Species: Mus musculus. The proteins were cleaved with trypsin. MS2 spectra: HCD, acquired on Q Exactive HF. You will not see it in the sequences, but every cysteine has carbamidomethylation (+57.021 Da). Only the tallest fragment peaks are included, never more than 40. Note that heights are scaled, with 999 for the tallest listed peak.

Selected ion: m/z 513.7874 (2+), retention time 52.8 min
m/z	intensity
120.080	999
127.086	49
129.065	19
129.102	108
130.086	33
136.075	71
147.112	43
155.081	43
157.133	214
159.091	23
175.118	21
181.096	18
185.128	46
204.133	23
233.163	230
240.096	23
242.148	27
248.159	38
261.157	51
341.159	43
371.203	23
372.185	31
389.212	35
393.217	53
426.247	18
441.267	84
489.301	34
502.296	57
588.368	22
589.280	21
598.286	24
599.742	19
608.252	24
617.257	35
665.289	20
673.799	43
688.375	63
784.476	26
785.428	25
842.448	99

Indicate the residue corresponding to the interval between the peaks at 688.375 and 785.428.
Gap 97.053: proline (P), residue mass 97.053.

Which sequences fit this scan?
AIGPWIQNK
How sure: 0.99

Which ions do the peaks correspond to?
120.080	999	none
127.086	49	none
129.065	19	none
129.102	108	y1-18
130.086	33	y1-17
136.075	71	none
147.112	43	y1
155.081	43	none
157.133	214	a2
159.091	23	W immonium
175.118	21	none
181.096	18	none
185.128	46	b2
204.133	23	none
233.163	230	none
240.096	23	none
242.148	27	b3
248.159	38	none
261.157	51	y2
341.159	43	int(GPW)
371.203	23	y3-18
372.185	31	y3-17
389.212	35	y3
393.217	53	y6^2+
426.247	18	none
441.267	84	none
489.301	34	none
502.296	57	y4
588.368	22	none
589.280	21	none
598.286	24	none
599.742	19	none
608.252	24	none
617.257	35	none
665.289	20	none
673.799	43	none
688.375	63	y5
784.476	26	none
785.428	25	y6
842.448	99	y7

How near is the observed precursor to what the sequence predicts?
The calculated m/z comes out at 513.7902, for an error of -5.4 ppm.